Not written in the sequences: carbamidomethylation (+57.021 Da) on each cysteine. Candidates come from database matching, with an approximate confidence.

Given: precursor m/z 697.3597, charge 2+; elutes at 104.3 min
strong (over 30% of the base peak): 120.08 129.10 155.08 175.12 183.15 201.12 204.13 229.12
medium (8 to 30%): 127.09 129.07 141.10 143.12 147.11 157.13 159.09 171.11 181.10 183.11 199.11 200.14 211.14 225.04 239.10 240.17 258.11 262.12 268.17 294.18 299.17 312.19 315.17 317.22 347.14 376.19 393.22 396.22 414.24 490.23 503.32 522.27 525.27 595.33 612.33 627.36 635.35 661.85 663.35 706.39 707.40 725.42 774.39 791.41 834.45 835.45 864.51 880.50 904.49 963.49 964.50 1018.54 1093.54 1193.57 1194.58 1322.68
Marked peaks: 147.11 y1 +K, 204.13 y2 +G, 317.22 y3 +L, 503.32 y5 +SV, 663.35 y6 +C, 791.41 y7 +Q, 904.49 y8 +I, 1018.54 y9 +N, 229.12 b2 +DL, 490.23 b4 +FN, 129.10 y1-H2O, 774.39 y7-NH3, 201.12 a2, 347.14 int(CSV), 120.08 imm. F
Possible sequences: {"DLFNIQCSVLGK": 0.99}
Theoretical neutral mass: 1392.7071 Da; Precursor mass error: -1.6 ppm; Share of listed intensity explained: 39%; Cleavages seen: 9 of 11; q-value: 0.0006; Observed mass: 1392.705 Da; Residues whose order the peaks leave open: D1-L2, S8-V9

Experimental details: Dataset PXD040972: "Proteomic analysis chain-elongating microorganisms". Conditions of this sample: organism: Clostridium kluyveri-dominated enrichment culture; material: cell pellet; medium: mineral medium. The proteins underwent trypsin digestion. For these measurements the instrument was Q Exactive and fragmentation was done by HCD.